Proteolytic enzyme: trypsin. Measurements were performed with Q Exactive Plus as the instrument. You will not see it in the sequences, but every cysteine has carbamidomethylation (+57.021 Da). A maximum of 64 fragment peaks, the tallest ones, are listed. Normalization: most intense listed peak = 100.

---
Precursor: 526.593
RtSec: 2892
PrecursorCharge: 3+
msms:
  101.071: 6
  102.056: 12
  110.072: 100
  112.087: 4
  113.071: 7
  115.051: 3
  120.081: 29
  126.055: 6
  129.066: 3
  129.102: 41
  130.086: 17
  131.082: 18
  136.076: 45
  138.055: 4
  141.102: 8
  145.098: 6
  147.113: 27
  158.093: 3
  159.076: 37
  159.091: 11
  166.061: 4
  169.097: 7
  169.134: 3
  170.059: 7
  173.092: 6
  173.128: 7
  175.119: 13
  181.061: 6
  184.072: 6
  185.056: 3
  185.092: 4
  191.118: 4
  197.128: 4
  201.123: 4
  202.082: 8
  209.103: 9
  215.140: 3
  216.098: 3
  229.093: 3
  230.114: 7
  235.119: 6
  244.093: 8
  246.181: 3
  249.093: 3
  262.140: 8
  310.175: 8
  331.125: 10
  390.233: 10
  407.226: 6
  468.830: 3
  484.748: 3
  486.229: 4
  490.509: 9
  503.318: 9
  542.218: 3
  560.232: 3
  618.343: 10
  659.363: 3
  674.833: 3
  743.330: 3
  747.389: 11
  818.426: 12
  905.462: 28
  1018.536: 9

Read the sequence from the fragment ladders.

The precursor sits at m/z 526.593 with charge 3+, so the neutral mass is 1576.757 Da.

Stepping through the y ions from the C-terminus, beginning from water plus a proton (19.018):
y1 147.113: +128.095 = K
y2 262.140: +115.027 = D
y3 390.233: +128.093 = K
y4 503.318: +113.085 = L/I
y5 618.343: +115.025 = D
y6 747.389: +129.046 = E
y7 818.426: +71.037 = A
y8 905.462: +87.036 = S
y9 1018.536: +113.074 = L/I
Spacing between the final y ion and MH+: 559.23 = a gap (residues unknown)

With a proton (1.007) as the starting point, the b ladder from the N-terminus reads:
b2 159.076: +158.069 = a gap that fits A + S, or G + T (order open)
b3 230.114: +71.038 = A
b(n) 560.232: +330.118 = a gap (residues unknown)

That gives (158.069 Da)A(330.118 Da)LSAEDLKDK; these steps do not settle the rest. Any L could be I.

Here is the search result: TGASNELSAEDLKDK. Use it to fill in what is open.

158.069: TG, 158.069 by calculation
330.118: SNE, 330.118 by calculation
Whole peptide: calculated 1576.758 Da, measured 1576.757.

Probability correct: 0.99
What each peak is:
| m/z | ion |
|---|---|
| 102.06 | immonium E |
| 129.10 | y1-H2O |
| 130.09 | y1-NH3 |
| 131.08 | a2 |
| 147.11 | y1 |
| 159.08 | b2 |
| 216.10 | internal GAS |
| 230.11 | b3 |
| 262.14 | y2 |
| 331.13 | internal SNE |
| 390.23 | y3 |
| 503.32 | y4 |
| 542.22 | b6-H2O |
| 560.23 | b6 |
| 618.34 | y5 |
| 674.83 | y12^2 |
| 747.39 | y6 |
| 818.43 | y7 |
| 905.46 | y8 |
| 1018.54 | y9 |